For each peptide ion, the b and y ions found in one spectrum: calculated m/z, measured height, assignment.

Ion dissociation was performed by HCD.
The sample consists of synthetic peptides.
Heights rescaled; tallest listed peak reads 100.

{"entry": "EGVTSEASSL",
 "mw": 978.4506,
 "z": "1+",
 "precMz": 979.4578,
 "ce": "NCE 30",
 "mzs": [286.140,387.187,187.071,674.299,474.219,593.278,603.262,761.331,219.134],
 "intensities": [100,100,84,84,52,52,52,52,48],
 "label": ["b3","b4","b2","b7","b5","y6","b6","b8","y2"]}

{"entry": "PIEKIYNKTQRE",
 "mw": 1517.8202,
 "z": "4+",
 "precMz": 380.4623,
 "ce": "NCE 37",
 "mzs": [533.268,661.363,775.406,432.220,938.469,211.144,304.162,340.187,1051.553,388.206,148.060,331.185,469.738,590.328,526.280],
 "intensities": [100,48,47,44,40,30,20,19,15,14,12,10,10,9,6],
 "label": ["y4","y5","y6","y3","y7","b2","y2","b3","y8","y6++","y1","y5++","y7++","y9++","y8++"]}

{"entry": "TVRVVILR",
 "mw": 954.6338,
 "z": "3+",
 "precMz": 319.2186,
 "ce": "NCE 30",
 "mzs": [427.800,401.287,288.203,175.119,378.266,357.224,456.293,500.355,555.361,599.424,201.123],
 "intensities": [100,69,67,61,49,41,34,21,20,19,6],
 "label": ["y7++","y3","y2","y1","y6++","b3","b4","y4","b5","y5","b2"]}

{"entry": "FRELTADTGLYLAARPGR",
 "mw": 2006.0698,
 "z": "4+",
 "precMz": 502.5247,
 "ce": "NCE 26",
 "mzs": [537.314,568.641,452.262,508.804,587.838,645.352,647.351,620.674,370.730,833.415,304.177,718.388,731.394,546.303,680.870,467.735,314.188,324.179,417.211,991.484,552.788,556.331,627.369,359.698,392.228,175.119,301.843,787.936,243.151,329.193,339.538,433.219,934.463,1104.568],
 "intensities": [100,100,63,47,47,44,25,24,19,19,18,18,18,13,13,8,7,7,7,7,6,6,6,5,5,4,3,3,2,2,2,1,1,1],
 "label": ["y10++","y16+++","y8++","y9++","y11++","y12++","b5","y17+++","y7++","b7","b2","b6","y14++","b4","y13++","b8++","y6++","b5++","b7++","b9","b10++","y5","y6","b6++","y11+++","y1","y8+++","y15++","y4++","y3","y9+++","b3","b8","b10"]}

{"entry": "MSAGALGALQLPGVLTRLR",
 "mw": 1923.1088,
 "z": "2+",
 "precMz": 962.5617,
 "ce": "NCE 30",
 "mzs": [911.578,175.119,288.203,418.175,1393.864,659.318,1024.663,818.007,853.525,697.436,1013.545,753.978,900.461,1152.721,897.041,531.260,588.281,772.402,512.835,658.436,219.080],
 "intensities": [100,98,38,36,36,31,31,29,28,26,26,24,24,24,21,12,12,12,7,7,5],
 "label": ["y8","y1","y2","b5","y13","b8","y9","y16++","y17++","y13++","b11","y14++","b10","y10","y18++","b6","b7","b9","y9++","y5","b2"]}

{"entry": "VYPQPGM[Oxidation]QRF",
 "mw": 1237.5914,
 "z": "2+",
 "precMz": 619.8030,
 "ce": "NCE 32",
 "mzs": [751.356,488.737,976.467,376.181,263.139,879.414,570.269,654.303,440.211,450.246],
 "intensities": [100,33,26,12,6,5,4,3,2,1],
 "label": ["y6","y8++","y8","y6++","b2","y7","y9++","y5","y7++","y3"]}

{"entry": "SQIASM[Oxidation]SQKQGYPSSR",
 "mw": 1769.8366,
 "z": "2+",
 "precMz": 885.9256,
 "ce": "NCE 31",
 "mzs": [446.236,216.098,666.321,794.379,329.182,721.838,778.380,922.474,1137.565,400.219,609.299,686.320,1050.533,1284.600,1371.632,487.251,1442.669],
 "intensities": [100,71,44,44,35,32,32,32,32,12,9,9,9,9,9,6,6],
 "label": ["y4","b2","y6","y7","b3","y13++","y14++","y8","y10","b4","y5","y12++","y9","y11","y12","b5","y13"]}

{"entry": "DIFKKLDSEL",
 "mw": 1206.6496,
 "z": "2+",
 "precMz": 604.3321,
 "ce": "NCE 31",
 "mzs": [490.277,229.118,979.546,832.477,538.785,704.383,546.819,860.488,132.102,632.377,745.461,348.177,376.187,430.747,947.520,1076.562],
 "intensities": [100,78,78,50,44,39,33,28,22,22,17,11,11,11,11,11],
 "label": ["y8++","b2","y8","y7","b9++","y6","y9++","b7","y1","b5","b6","y3","b3","b7++","b8","b9"]}

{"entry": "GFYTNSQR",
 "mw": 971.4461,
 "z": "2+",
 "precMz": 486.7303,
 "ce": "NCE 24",
 "mzs": [768.363,605.300,384.685,504.252,205.097,390.210,469.208,368.160,175.119,458.220,303.178],
 "intensities": [100,98,45,42,31,14,14,13,7,3,2],
 "label": ["y6","y5","y6++","y4","b2","y3","b4","b3","y1","y7++","y2"]}

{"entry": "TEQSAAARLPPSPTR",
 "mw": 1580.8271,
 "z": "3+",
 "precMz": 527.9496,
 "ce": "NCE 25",
 "mzs": [676.376,612.346,231.098,533.312,568.830,327.682,654.357,557.304,359.156,740.897,408.204,464.746,928.485,497.793,513.272,462.275,446.188],
 "intensities": [100,47,24,13,12,9,9,8,6,5,4,4,4,3,3,2,1],
 "label": ["y13++","y12++","b2","y10++","y11++","y6++","y6","y5","b3","y14++","b8++","b9++","b9","y9++","b10++","y8++","b4"]}

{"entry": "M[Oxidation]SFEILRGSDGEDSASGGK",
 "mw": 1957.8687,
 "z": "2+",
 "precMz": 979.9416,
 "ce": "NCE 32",
 "mzs": [348.188,261.156,506.257,807.348,204.134,1152.535,621.284,1066.428,147.113,511.186,419.225,235.075,1222.529,724.852,1611.696,1335.614,382.143,893.455,906.424,922.375],
 "intensities": [100,84,79,67,49,35,25,23,20,20,18,17,17,16,15,13,12,9,9,9],
 "label": ["y4","y3","y6","y9","y2","b10","y7","y12","y1","b4","y5","b2","y13","y15++","b15","y14","b3","b7","y18++","y10"]}

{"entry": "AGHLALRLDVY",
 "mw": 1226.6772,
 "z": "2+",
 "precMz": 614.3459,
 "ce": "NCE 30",
 "mzs": [266.125,849.483,474.275,550.317,962.567,523.809,379.209,778.446,947.542,182.081,450.246,578.827,665.362,1046.611,281.150,360.219,563.330,719.431,832.515,129.066,416.761],
 "intensities": [100,93,82,73,68,45,30,26,25,19,19,13,12,11,6,6,5,4,3,2,2],
 "label": ["b3","y7","b9++","y9++","y8","b10++","b4","y6","b9","y1","b5","y10++","y5","b10","y2","b7++","b6","b7","b8","b2","b8++"]}

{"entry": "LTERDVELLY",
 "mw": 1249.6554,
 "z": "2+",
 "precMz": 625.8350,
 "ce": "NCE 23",
 "mzs": [956.505,478.756,535.298,182.081,295.165,1069.589,843.421,422.214,714.378,408.249,215.139,537.292,1036.531],
 "intensities": [100,77,44,41,39,39,29,12,4,3,2,2,1],
 "label": ["b8","b8++","b9++","y1","y2","b9","b7","b7++","b6","y3","b2","y4","y8"]}

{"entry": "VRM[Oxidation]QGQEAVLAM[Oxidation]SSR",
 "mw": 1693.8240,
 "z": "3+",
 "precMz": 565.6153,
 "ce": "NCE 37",
 "mzs": [680.340,567.255,916.431,496.218,845.393,779.408,423.200,716.351,1015.499,349.183,175.119,458.719,588.292,531.271,294.650,358.679,850.445,403.212,262.151,284.131,340.673,979.488,256.177],
 "intensities": [100,92,55,43,38,34,29,28,28,25,21,20,20,18,16,14,14,12,9,5,5,5,4],
 "label": ["y6","y5","b8","y4","b7","y7","b7++","b6","b9","y3","y1","b8++","b5","b4","b5++","b6++","y8","b3","y2","y5++","y6++","y9","b2"]}